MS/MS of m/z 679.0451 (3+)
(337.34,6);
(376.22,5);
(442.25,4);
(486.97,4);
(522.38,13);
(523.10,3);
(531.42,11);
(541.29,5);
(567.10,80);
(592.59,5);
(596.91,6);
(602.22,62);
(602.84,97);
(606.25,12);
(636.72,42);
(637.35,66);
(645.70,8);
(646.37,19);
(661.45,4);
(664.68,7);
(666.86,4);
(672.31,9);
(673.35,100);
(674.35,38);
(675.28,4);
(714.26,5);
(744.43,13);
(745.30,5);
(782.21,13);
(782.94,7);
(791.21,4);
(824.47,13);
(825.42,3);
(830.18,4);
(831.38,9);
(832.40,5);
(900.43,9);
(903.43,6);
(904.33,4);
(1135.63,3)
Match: [TMT6plex]-GNFLELSAAASAPAEK[TMT6plex] picked at isotope +1
Conf.: 45%
Runners-up: [TMT6plex]-GN[Deamidated]FLELSAAASAPAEK[TMT6plex] [30%]
What each peak is (first sequence):
376.22 → y1
673.35 → y4
337.34 → y4++
744.43 → y5
831.38 → y6
661.45 → b4
903.43 → b6
531.42 → b8++
567.10 → b9++
602.22 → b10++
645.70 → b11++
522.38 → b8-H2O++
636.72 → b11-H2O++
672.31 → b12-H2O++
674.35 → y4 13C
745.30 → y5 13C
832.40 → y6 13C
904.33 → b6 13C

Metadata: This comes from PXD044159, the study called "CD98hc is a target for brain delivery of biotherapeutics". Species sampled: Homo sapiens. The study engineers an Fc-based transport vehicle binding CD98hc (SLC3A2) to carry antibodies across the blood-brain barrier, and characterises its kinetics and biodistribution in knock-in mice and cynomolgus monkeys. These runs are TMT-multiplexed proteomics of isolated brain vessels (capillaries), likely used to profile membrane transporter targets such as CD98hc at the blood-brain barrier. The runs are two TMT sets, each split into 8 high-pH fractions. Enzyme used for proteolysis: trypsin. Mass spectrometer Orbitrap Fusion, fragmentation CID. MS2 resolution: low (0.5 m/z tolerance).